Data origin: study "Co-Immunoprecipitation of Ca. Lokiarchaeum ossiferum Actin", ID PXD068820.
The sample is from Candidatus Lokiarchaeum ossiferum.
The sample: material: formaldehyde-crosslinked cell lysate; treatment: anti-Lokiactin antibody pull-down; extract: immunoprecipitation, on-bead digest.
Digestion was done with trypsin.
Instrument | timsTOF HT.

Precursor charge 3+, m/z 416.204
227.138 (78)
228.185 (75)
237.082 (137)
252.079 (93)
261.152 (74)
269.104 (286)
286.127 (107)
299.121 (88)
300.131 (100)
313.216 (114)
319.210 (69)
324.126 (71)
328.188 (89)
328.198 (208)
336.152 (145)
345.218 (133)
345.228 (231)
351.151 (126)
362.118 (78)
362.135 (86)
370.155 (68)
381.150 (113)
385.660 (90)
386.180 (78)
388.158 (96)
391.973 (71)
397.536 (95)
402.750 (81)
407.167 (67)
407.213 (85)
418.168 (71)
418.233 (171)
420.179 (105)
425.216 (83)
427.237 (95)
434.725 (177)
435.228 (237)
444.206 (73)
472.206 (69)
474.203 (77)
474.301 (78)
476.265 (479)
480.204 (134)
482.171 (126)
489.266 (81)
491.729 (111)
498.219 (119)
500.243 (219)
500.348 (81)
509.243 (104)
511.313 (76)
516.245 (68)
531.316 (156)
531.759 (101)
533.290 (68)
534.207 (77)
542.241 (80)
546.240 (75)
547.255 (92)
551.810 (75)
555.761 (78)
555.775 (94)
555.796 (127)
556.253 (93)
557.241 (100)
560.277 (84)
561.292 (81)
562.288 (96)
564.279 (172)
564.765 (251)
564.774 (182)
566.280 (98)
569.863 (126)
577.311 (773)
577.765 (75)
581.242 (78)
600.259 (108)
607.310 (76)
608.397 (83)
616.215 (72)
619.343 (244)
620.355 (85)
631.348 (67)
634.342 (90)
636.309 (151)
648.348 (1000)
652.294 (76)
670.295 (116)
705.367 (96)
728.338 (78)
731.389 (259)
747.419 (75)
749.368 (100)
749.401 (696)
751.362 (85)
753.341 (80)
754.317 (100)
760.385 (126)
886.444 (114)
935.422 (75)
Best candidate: TQMHTATMGIR
Posterior probability: 99%
Modified residues: none
Formula: C50H87N17O16S2
Theoretical neutral mass: 1245.5958 Da
Intensity explained: 45%
From protein: Uncharacterized protein (NEF87_004042, A0ABY6HY19)
Location: 75-85
Organism: Candidatus Lokiarchaeum
Order not fixed by the main ion series: T1-Q2, I10-R11
Explained peaks: 269.104 -> internal-MH; 300.131 -> b5++; 328.198 -> y3-NH3; 345.228 -> y3; 370.155 -> internal-MHT; 386.180 -> b7++; 434.725 -> y8-H2O++; 476.265 -> y4; 480.204 -> b9++; 498.219 -> b4; 500.243 -> y9-H2O++; 509.243 -> y9++; 560.277 -> y5-NH3; 564.279 -> y10-H2O++; 564.765 -> y10-NH3++; 577.311 -> y5; 581.242 -> b5-H2O; 648.348 -> y6; 652.294 -> b6-H2O; 670.295 -> b6; 731.389 -> y7-H2O; 749.401 -> y7; 753.341 -> b7-H2O; 754.317 -> b7-NH3; 886.444 -> y8